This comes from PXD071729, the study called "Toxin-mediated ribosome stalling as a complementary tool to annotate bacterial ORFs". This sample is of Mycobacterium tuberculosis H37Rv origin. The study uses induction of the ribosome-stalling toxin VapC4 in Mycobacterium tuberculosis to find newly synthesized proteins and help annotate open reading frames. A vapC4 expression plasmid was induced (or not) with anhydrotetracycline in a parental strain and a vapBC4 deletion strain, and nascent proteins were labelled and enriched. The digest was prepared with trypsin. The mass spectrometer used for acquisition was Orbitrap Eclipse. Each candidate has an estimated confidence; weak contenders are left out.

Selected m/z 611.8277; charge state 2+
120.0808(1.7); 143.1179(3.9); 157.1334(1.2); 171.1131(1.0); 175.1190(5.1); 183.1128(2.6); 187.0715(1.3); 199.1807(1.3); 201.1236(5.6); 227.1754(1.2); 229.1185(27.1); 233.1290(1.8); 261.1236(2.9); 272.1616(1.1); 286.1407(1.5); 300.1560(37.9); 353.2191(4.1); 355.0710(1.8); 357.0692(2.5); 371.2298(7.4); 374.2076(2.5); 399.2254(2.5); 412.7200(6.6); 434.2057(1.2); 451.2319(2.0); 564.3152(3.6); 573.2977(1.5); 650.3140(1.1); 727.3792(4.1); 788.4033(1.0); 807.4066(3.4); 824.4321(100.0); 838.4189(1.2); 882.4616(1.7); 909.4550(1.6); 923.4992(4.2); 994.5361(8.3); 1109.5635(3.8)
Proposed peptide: LDAVPYLFER
Reliability: 0.99
Mods: none | Share of listed intensity explained: 91% | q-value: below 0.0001 | Source protein: Trehalose synthase/amylase TreS (treS, P9WQ19) | Residues: 237-246 | Neutral mass: 1221.641 Da
Annotated peaks: 175.1190 (y1); 451.2319 (y3); 564.3152 (y4); 727.3792 (y5); 824.4321 (y6); 412.7200 (y6^2+); 923.4992 (y7); 994.5361 (y8); 1109.5635 (y9); 229.1185 (b2); 300.1560 (b3); 399.2254 (b4); 434.2057 (y3-17); 807.4066 (y6-17); 201.1236 (a2); 272.1616 (a3); 371.2298 (a4); 143.1179 (internal AV-28); 171.1131 (internal AV); 187.0715 (internal DA); 233.1290 (internal PY-28); 261.1236 (internal PY); 286.1407 (internal DAV); 374.2076 (internal PYL); 120.0808 (imm. F)